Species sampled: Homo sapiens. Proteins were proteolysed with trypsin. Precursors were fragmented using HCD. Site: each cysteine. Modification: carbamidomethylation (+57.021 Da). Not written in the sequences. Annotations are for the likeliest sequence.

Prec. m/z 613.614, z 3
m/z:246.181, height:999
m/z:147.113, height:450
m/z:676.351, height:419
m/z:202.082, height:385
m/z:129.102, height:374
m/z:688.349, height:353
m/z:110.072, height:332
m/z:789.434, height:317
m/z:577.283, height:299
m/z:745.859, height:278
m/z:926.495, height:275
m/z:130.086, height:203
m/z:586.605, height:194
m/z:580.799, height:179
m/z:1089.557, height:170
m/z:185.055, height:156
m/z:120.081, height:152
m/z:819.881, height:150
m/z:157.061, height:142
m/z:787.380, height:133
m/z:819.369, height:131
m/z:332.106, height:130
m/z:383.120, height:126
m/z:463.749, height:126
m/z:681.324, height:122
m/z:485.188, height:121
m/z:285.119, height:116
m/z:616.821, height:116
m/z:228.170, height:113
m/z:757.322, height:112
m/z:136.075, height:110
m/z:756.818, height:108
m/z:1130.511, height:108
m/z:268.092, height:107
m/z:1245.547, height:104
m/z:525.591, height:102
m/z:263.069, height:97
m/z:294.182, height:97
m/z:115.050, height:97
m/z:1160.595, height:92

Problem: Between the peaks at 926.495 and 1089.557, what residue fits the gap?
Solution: The observed gap, 163.062, agrees with the residue mass of tyrosine (Y), 163.063.

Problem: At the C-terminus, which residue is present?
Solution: Lysine, symbol K.

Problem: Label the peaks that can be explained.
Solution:
110.072: imm. H
129.102: y1-H2O
130.086: y1-NH3
136.075: imm. Y
147.113: y1
185.055: b2-NH3
202.082: b2
228.170: y2-H2O
246.181: y2
263.069: int(M(+15.99)D)
285.119: b3-CH4SO
332.106: int(SED)
463.749: y8^2
577.283: y5
580.799: y10^2
676.351: y6
688.349: y13^2
745.859: y14^2
787.380: y15-CH4SO^2
789.434: y7
819.369: y15^2
926.495: y8
1089.557: y9
1160.595: y10

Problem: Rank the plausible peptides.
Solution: SNM(+15.99)DGSAAYHLVSEDVK
Confidence: 0.99

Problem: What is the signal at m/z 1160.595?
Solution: That's y10 at m/z 1160.595, in other words the last 10 residues (AYHLVSEDVK), charge 1+.

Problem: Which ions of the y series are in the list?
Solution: y1, y2, y5, y6, y7, y8, y9, y10, y13, y14 and y15.

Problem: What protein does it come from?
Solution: Sortilin-related receptor (SORL1, Q92673), residues 905 to 921.

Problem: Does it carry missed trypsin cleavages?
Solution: No missed cleavages.